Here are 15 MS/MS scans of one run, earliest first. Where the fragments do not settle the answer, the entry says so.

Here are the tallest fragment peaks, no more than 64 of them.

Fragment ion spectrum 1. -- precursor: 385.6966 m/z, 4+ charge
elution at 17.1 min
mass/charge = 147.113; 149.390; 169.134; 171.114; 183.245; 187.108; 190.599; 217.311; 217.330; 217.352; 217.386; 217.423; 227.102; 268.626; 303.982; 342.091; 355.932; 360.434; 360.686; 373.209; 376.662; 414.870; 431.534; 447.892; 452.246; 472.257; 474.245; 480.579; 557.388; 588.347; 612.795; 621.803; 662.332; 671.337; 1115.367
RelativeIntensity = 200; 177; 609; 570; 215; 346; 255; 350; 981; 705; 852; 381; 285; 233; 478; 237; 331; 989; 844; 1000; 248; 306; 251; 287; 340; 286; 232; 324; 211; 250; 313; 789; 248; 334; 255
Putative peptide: TPVSDHSEVSKPEK
Assignment confidence: 0.90
Other possibilities: none
Precursor error: -0.2 ppm
Neutral mass: 1538.757 Da
Peaks accounted for: 147.113 is y1; 171.114 is a2; 187.108 is y3^2; 360.434 is y13^4; 360.686 is y13^4+i; 373.209 is y3; 414.870 is y11^3; 447.892 is y12^3; 452.246 is y8^2; 612.795 is y11-H2O^2; 621.803 is y11^2; 662.332 is y12-H2O^2; 671.337 is y12^2

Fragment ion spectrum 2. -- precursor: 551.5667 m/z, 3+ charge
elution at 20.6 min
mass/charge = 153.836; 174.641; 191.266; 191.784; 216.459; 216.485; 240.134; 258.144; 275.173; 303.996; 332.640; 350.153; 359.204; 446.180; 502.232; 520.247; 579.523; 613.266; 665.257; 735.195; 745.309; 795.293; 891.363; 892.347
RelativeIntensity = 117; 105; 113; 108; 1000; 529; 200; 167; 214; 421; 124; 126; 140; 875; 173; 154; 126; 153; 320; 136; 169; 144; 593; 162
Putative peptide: EKFDQNPEDC[Carbamidomethyl]DQK
Assignment confidence: 0.90
Other possibilities: none
Precursor error: -0.1 ppm
Neutral mass: 1651.678 Da
Peaks accounted for: 240.134 is b2-H2O; 258.144 is b2; 275.173 is y2; 446.180 is y7^2; 502.232 is b4-H2O; 520.247 is b4; 665.257 is y5; 745.309 is b6-NH3; 891.363 is y7

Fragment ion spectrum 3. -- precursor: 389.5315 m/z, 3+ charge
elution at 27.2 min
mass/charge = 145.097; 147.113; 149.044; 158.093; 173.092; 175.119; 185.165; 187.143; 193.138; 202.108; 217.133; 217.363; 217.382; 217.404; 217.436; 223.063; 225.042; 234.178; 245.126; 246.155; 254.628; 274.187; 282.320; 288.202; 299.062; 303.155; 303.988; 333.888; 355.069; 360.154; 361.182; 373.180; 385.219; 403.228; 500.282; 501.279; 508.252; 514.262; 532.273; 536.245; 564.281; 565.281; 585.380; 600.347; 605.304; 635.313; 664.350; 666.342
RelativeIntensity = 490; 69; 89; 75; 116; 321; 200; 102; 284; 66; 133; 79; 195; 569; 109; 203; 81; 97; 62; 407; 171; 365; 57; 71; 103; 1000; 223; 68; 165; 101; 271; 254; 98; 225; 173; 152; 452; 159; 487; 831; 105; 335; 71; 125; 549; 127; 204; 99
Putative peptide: TRDYVEEVR
Assignment confidence: 0.99
Other possibilities: none
Precursor error: -0.1 ppm
Neutral mass: 1165.573 Da
Peaks accounted for: 158.093 is y1-NH3; 175.119 is y1; 274.187 is y2; 373.180 is b3; 385.219 is y3-H2O; 403.228 is y3; 508.252 is a4; 514.262 is y4-H2O; 532.273 is y4; 536.245 is b4; 635.313 is b5

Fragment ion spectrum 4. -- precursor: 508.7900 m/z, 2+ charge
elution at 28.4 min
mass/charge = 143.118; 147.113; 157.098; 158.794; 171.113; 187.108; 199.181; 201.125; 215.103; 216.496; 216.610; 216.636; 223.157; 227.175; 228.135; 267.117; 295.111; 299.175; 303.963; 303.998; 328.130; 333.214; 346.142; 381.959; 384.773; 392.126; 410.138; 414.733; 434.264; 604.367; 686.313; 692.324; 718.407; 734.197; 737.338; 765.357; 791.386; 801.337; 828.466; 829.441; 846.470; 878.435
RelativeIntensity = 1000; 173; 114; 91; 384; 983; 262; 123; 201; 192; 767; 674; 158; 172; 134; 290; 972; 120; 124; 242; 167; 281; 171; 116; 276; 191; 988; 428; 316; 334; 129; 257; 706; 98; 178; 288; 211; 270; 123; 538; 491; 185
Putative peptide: AVQNGLTSVK
Assignment confidence: 0.99
Other possibilities: none
Precursor error: -0.7 ppm
Neutral mass: 1015.565 Da
Peaks accounted for: 143.118 is a2; 147.113 is y1; 171.113 is b2; 299.175 is b3; 333.214 is y3; 414.733 is y8-H2O^2; 434.264 is y4; 604.367 is y6; 718.407 is y7; 828.466 is y8-H2O; 829.441 is y8-NH3; 846.470 is y8

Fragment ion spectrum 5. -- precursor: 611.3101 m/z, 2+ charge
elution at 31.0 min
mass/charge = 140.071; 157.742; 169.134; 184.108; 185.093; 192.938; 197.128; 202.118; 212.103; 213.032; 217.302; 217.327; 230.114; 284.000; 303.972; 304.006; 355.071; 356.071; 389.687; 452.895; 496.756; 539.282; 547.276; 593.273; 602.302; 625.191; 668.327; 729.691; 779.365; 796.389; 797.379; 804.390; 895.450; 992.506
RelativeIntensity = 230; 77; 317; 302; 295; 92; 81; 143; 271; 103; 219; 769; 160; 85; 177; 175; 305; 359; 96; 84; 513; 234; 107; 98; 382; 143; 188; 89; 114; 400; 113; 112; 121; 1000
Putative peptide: QTPVQESGFTK
Assignment confidence: 0.99
Other possibilities: none
Precursor error: +1.6 ppm
Neutral mass: 1220.606 Da
Peaks accounted for: 169.134 is int PV-CO; 197.128 is int PV; 202.118 is a2; 212.103 is b2-H2O; 230.114 is b2; 389.687 is y7-H2O^2; 496.756 is y9^2; 539.282 is y5; 547.276 is y10^2; 602.302 is precursor-H2O^2; 668.327 is y6; 779.365 is y7-NH3; 796.389 is y7; 895.450 is y8; 992.506 is y9

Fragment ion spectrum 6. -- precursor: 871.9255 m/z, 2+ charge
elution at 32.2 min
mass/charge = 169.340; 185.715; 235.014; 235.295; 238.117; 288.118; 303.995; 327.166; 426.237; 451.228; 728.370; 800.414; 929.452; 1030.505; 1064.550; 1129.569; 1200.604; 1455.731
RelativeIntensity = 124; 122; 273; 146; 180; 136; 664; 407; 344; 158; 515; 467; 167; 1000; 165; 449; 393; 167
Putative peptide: SAEPSAAVTEPAASEPTK
Assignment confidence: 0.90
Other possibilities: none
Precursor error: -0.3 ppm
Neutral mass: 1741.836 Da
Peaks accounted for: 288.118 is b3; 327.166 is int PSAA; 426.237 is int PSAAV; 728.370 is y15^2; 800.414 is y8; 929.452 is y9; 1030.505 is y10; 1129.569 is y11; 1200.604 is y12; 1455.731 is y15

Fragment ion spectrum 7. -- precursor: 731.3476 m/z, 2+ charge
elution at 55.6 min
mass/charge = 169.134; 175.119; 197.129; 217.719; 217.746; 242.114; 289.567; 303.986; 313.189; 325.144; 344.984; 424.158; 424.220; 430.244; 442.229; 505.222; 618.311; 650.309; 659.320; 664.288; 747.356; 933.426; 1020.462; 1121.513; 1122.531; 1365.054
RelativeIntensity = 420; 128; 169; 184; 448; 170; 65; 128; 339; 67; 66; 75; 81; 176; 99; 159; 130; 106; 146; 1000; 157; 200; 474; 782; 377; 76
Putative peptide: SGPVTSWELDNEK
Assignment confidence: 0.99
Other possibilities: none
Precursor error: +1.6 ppm
Neutral mass: 1460.681 Da
Peaks accounted for: 169.134 is int PV-CO; 197.129 is int PV; 242.114 is b3; 424.220 is b5-H2O; 442.229 is b5; 505.222 is y4; 618.311 is y5; 650.309 is y11-H2O^2; 659.320 is y11^2; 747.356 is y6; 933.426 is y7; 1020.462 is y8; 1121.513 is y9

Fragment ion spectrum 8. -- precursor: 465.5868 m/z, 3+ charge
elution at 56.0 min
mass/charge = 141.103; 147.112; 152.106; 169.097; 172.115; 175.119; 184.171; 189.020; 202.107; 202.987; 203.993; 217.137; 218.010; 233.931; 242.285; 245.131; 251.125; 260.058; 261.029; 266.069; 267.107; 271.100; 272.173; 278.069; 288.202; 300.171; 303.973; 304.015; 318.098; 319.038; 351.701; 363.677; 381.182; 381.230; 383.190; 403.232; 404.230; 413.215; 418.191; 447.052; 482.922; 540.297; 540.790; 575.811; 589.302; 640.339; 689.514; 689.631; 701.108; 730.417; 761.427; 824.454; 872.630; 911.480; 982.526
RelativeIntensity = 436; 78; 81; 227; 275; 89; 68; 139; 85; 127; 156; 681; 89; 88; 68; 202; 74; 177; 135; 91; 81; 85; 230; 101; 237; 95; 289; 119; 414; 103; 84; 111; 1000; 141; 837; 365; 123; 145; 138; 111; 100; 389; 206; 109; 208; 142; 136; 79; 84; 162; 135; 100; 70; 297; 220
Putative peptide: MLAPASALNIHEK
Assignment confidence: 0.99
Other possibilities: none
Precursor error: -0.1 ppm
Neutral mass: 1393.739 Da
Peaks accounted for: 147.112 is y1; 217.137 is a2; 245.131 is b2; 413.215 is b4; 540.297 is y10^2; 575.811 is y11^2; 640.339 is y5; 824.454 is y7; 911.480 is y8; 982.526 is b10

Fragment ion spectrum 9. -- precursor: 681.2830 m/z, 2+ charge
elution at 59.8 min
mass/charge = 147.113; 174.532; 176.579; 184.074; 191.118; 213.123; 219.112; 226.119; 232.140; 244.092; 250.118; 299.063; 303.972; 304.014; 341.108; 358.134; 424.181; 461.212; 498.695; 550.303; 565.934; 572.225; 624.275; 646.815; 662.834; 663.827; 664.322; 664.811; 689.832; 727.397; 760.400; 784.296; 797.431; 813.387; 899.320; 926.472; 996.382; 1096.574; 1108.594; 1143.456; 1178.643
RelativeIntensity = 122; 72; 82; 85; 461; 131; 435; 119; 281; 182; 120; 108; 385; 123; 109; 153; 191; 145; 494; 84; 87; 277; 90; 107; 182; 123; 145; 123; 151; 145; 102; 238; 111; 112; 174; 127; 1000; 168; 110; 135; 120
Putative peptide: AFFPDC[Carbamidomethyl]YGGDGR
Assignment confidence: 0.99
Other possibilities: none
Precursor error: +0.6 ppm
Neutral mass: 1360.551 Da
Peaks accounted for: 191.118 is a2; 219.112 is b2; 232.140 is y2; 461.212 is y5; 498.695 is y9^2; 572.225 is y10^2; 624.275 is y6; 784.296 is y7; 899.320 is y8; 996.382 is y9; 1143.456 is y10

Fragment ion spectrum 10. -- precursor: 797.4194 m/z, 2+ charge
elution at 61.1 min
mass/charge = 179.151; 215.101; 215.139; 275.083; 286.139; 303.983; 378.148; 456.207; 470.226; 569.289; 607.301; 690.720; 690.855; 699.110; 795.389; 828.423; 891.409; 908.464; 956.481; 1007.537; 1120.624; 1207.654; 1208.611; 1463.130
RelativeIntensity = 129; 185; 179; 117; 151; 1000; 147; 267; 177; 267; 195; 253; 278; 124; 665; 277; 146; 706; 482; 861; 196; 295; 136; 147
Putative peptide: VDATSIVLSTANTSSK
Assignment confidence: 0.99
Other possibilities: none
Precursor error: -0.9 ppm
Neutral mass: 1592.824 Da
Peaks accounted for: 215.101 is b2; 286.139 is b3; 456.207 is b5-H2O; 569.289 is b6-H2O; 607.301 is y6; 795.389 is y8; 908.464 is y9; 1007.537 is y10; 1120.624 is y11; 1207.654 is y12

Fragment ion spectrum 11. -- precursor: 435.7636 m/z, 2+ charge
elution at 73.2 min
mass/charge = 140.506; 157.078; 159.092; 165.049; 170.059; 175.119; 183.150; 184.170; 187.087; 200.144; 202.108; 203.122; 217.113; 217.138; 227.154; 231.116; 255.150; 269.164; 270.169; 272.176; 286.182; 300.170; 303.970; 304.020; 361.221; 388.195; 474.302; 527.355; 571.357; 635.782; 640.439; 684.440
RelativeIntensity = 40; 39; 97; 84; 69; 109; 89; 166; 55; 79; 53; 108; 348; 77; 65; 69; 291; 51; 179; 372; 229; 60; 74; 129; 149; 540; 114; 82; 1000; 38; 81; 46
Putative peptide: WLPLSVR
Assignment confidence: 0.99
Other possibilities: none
Precursor error: +0.4 ppm
Neutral mass: 869.513 Da
Peaks accounted for: 159.092 is W immonium; 175.119 is y1; 272.176 is a2; 286.182 is y5^2; 300.170 is b2; 361.221 is y3; 474.302 is y4; 571.357 is y5; 684.440 is y6

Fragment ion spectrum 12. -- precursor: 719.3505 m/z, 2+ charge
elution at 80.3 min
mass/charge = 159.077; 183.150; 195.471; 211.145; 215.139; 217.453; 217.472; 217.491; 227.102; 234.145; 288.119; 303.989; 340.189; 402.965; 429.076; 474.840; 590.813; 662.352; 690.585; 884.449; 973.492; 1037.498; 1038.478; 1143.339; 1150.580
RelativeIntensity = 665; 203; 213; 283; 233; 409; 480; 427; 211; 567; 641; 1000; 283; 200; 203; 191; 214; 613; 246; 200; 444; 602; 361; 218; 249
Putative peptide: SAEIDM[Oxidation]IWEISK
Assignment confidence: 0.90
Other possibilities: none
Precursor error: +0.5 ppm
Neutral mass: 1436.686 Da
Peaks accounted for: 159.077 is b2; 234.145 is y2; 288.119 is b3; 662.352 is y5; 1037.498 is y8; 1150.580 is y9

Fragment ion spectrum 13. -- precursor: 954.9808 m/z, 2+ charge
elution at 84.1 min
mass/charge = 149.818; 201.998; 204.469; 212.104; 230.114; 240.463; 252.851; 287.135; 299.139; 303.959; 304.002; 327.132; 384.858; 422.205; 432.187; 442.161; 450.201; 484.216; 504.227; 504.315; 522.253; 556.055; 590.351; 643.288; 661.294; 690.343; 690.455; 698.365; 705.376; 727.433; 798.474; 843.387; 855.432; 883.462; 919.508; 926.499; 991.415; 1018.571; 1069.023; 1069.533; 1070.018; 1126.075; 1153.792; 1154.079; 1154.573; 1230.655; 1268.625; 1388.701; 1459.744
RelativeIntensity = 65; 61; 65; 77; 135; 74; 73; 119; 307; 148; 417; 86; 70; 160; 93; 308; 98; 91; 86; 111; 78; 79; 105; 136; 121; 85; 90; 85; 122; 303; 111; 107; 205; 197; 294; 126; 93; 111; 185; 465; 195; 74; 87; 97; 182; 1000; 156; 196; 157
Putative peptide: TQGYAGTPGFMAPELLQK
Assignment confidence: 0.90
Other possibilities: none
Precursor error: +1.0 ppm
Neutral mass: 1907.947 Da
Peaks accounted for: 212.104 is b2-H2O; 230.114 is b2; 287.135 is b3; 422.205 is a4; 432.187 is b4-H2O; 450.201 is b4; 504.227 is int PGFMA; 661.294 is b7-H2O; 727.433 is y6; 798.474 is y7; 1230.655 is y11; 1388.701 is y13; 1459.744 is y14
Probable co-eluting peptide: YYDLGLPYRDQTDDQVTIDSAIATK (3+, m/z 954.47): 327.132 is b2; 442.161 is b3; 590.351 is y6; 705.376 is y7; 919.508 is y9; 1018.571 is y10

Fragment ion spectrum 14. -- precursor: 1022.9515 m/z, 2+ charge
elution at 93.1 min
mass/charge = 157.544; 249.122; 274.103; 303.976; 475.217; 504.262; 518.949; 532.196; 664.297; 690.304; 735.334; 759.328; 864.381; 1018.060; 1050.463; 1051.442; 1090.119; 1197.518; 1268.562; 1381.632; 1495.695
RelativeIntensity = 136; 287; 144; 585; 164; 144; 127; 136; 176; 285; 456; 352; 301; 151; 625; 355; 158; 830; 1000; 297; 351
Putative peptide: EFSGENLAFWEAC[Carbamidomethyl]EDLK
Assignment confidence: 0.99
Other possibilities: none
Precursor error: +0.0 ppm
Neutral mass: 2043.888 Da
Peaks accounted for: 249.122 is a2; 274.103 is int SGE; 504.262 is y4; 532.196 is b5-H2O; 664.297 is y5; 735.334 is y6; 759.328 is b7-H2O; 864.381 is y7; 1050.463 is y8; 1197.518 is y9; 1268.562 is y10; 1381.632 is b12; 1495.695 is y12

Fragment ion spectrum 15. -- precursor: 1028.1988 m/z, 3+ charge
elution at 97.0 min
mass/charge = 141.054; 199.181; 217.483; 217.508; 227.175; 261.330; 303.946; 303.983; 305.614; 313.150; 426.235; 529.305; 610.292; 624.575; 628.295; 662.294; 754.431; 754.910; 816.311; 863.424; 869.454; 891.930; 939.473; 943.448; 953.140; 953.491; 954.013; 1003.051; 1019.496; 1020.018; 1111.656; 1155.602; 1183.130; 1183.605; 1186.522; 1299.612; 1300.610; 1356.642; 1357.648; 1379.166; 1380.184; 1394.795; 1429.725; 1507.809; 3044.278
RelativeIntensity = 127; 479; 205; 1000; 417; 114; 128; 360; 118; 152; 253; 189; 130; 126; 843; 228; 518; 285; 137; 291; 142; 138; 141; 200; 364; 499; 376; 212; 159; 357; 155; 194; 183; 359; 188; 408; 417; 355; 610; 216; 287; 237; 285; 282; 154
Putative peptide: LIVGGMM[Oxidation]GSSEVGVELPFQLMHPKPDAVK
Assignment confidence: 0.50
Other possibilities: LIVGGM[Oxidation]MGSSEVGVELPFQLMHPKPDAVK (0.40)
The fragments leave the site open.
Neutral mass: 3081.575 Da
Peaks accounted for (top candidate): 199.181 is a2; 227.175 is b2; 529.305 is y5; 754.431 is y7; 1003.051 is y18^2; 1183.130 is y22^2; 1379.166 is y26^2; 1507.809 is y13

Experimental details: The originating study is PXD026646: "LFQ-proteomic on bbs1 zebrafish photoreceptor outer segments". The sample was sourced from Danio rerio. The sample: material: photoreceptor outer segments (retina); genotype: wild type sibling; time: adult, 5 months; extract: sucrose gradient enriched outer segments. The protein sample was treated with trypsin for digestion. How were the spectra acquired? On Q Exactive HF, using HCD.